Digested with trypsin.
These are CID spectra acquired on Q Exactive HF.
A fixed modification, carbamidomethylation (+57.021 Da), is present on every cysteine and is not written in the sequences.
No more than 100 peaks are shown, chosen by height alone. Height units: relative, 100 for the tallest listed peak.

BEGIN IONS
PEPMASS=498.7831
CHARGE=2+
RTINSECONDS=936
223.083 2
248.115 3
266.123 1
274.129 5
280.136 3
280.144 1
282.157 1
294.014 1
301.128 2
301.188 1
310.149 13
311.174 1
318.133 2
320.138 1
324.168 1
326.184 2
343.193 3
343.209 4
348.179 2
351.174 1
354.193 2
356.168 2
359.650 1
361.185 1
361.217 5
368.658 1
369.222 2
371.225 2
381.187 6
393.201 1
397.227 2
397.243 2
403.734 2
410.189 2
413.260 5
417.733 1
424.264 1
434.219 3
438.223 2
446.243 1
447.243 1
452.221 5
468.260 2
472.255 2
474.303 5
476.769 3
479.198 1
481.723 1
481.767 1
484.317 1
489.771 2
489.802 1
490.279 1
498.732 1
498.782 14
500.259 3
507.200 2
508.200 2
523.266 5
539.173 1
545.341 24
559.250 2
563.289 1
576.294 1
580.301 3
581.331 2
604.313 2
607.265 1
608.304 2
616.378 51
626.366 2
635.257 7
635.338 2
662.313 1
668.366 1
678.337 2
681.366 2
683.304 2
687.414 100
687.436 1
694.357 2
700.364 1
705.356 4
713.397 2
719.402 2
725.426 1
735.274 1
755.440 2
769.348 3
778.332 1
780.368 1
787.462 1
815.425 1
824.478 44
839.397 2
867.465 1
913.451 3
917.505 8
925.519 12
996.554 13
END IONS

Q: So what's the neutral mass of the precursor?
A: It comes to 995.552 Da, via (m/z − 1.00728) × 2.

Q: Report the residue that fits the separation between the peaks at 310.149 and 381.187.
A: Difference 71.038, in line with alanine (A) (residue mass 71.037).

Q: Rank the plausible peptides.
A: ATHAAALSVR
Estimated probability: 99%

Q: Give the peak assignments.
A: a3+ (282.16), b3+ (310.15), y3-H2O+ (343.21), internal HAAA (351.17), y3+ (361.22), internal ALSV (371.23), b4+ (381.19), y8-H2O++ (403.73), b5-H2O+ (434.22), b5+ (452.22), y4+ (474.30), prec-H2O++ (489.77), prec++ (498.78), b6+ (523.27), y5+ (545.34), y6+ (616.38), y7+ (687.41), b8-H2O+ (705.36), y8+ (824.48), y9+ (925.52), prec+ (996.55)

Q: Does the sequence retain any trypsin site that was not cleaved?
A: It has none.